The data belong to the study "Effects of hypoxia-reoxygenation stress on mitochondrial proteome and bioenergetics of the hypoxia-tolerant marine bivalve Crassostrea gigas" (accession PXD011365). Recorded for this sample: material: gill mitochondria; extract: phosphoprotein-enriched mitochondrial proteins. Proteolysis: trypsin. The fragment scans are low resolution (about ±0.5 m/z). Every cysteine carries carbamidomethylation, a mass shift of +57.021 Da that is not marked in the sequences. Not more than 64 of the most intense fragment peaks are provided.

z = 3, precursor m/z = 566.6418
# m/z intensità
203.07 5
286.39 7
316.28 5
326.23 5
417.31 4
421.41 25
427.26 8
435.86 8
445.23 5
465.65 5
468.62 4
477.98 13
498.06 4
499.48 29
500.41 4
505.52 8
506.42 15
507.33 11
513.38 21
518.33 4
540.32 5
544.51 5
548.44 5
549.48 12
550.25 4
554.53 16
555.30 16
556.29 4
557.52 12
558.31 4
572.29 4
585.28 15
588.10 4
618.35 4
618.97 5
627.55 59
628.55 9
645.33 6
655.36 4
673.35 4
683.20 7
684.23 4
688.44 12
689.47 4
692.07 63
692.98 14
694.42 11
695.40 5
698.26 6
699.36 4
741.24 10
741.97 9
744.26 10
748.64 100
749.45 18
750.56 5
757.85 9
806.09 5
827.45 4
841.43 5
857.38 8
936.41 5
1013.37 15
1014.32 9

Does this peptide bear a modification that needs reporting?
No, none.

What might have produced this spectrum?
SDLEEVALFPHVLTK - 98%

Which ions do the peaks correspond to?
{"y(13)++": 748.64, "y(12)++": 692.07, "y(11)++": 627.55, "y(13)+++": 499.48, "y(7)++": 421.41, "y(9)++": 513.38, "y(8)++": 477.98, "y(6)": 694.42, "b(7)": 744.26, "b(8)": 857.38, "b(4)-H2O": 427.26, "y(14)++": 806.09, "b(3)": 316.28, "b(2)": 203.07, "b(4)": 445.23, "y(7)": 841.43, "y(6) isotope": 695.40, "b(6)-H2O": 655.36, "b(6)": 673.35}

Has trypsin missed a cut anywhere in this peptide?
Zero missed sites.